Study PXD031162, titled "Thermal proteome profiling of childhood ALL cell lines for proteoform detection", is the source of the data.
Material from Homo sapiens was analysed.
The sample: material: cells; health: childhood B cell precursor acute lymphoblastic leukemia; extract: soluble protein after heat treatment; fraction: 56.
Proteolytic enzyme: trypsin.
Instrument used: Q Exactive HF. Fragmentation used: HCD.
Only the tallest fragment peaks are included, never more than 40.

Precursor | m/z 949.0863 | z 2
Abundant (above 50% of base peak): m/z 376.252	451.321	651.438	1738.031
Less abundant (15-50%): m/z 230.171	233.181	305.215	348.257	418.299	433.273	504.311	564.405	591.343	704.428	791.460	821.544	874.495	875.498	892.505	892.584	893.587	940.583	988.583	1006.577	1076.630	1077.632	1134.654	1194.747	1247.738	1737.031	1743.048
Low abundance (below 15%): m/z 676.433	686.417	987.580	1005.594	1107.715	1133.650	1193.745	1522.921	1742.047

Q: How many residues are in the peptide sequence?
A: 14 residues long.

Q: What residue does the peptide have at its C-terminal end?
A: That is lysine (K).

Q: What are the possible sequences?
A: (+304.21)-AGASISTLAGLSLK(+304.21)
Match confidence: almost certain, 99%
Also possible: n/a

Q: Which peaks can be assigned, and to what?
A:
| m/z | ion |
|---|---|
| 305.215 | cleaved tag |
| 348.257 | a1 |
| 376.252 | b1 |
| 433.273 | b2 |
| 451.321 | y1 |
| 504.311 | b3 |
| 564.405 | y2 |
| 591.343 | b4 |
| 651.438 | y3 |
| 676.433 | a5 |
| 686.417 | b5-18 |
| 704.428 | b5 |
| 791.460 | b6 |
| 821.544 | y5 |
| 874.495 | b7-18 |
| 875.498 | b7-18 13C |
| 892.505 | b7 |
| 892.584 | y6 |
| 893.587 | y6 13C |
| 987.580 | b8-18 |
| 1005.594 | b8 |
| 1076.630 | b9 |
| 1133.650 | b10 |
| 1193.745 | y9 |

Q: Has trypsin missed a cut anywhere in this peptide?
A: Missed cleavages: none.

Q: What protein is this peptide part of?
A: Dynactin subunit 4 (DCTN4, Q9UJW0), residues 193 to 206.

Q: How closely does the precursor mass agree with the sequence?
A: The calculated m/z equals 949.0843; accordingly, the error equals +2.1 ppm.

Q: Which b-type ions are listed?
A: b1, b2, b3, b4, b5, b6, b7, b8, b9 and b10.